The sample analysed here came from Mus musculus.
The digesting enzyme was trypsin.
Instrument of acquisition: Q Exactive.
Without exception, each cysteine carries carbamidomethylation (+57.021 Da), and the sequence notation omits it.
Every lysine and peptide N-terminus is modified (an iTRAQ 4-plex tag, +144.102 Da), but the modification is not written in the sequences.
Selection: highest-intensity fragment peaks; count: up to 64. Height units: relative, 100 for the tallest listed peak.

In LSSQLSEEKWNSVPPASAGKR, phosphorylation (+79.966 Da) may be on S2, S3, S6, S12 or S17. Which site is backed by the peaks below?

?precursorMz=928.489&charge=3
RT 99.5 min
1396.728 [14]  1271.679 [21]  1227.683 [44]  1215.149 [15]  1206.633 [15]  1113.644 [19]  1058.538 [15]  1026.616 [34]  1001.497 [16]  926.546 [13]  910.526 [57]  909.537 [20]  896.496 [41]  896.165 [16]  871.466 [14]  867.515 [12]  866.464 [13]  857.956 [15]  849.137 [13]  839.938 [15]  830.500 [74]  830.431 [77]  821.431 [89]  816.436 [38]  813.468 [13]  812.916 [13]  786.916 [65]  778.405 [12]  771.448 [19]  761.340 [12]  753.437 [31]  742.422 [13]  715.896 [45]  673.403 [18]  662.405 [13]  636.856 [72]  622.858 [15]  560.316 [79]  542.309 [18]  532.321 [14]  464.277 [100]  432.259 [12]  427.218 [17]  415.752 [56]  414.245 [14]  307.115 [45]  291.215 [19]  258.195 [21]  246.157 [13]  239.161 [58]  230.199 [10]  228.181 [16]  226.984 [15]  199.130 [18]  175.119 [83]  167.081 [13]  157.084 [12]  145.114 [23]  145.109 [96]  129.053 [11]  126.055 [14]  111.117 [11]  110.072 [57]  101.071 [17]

Fits S6, not S3: b3 at 432.259, b4 at 560.316 and b5 at 673.403. Localization to S6 is in line with b3 at 432.259, b4 at 560.316 and b5 at 673.403; localization to S2 is not. Ion evidence (y10 at 1113.644 and y11 at 1227.683) fits S6, not S12. S6 carries the modification: LSSQLS[Phospho]EEKWNSVPPASAGKR.

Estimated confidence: 98%
Annotation:
- y1, 175.119
- y5, 662.405
- y7, 830.500
- y7^2, 415.752
- y8^2, 464.277
- y9, 1026.616
- y10, 1113.644
- y11, 1227.683
- b1, 258.195
- b3, 432.259
- b4, 560.316
- b5, 673.403
- y7-NH3, 813.468
- y8-H2O, 909.537
- y8-NH3, 910.526
- y12-NH3, 1396.728
- b3-H2O, 414.245
- b4-H2O, 542.309
- b6-H3PO4, 742.422
- b7-H3PO4, 871.466
- b9-H3PO4^2, 636.856
- b11-H3PO4^2, 786.916
- b12-H3PO4^2, 830.431
- a1, 230.199
- a4, 532.321
- imm Q, 101.071
- cleaved tag, 145.109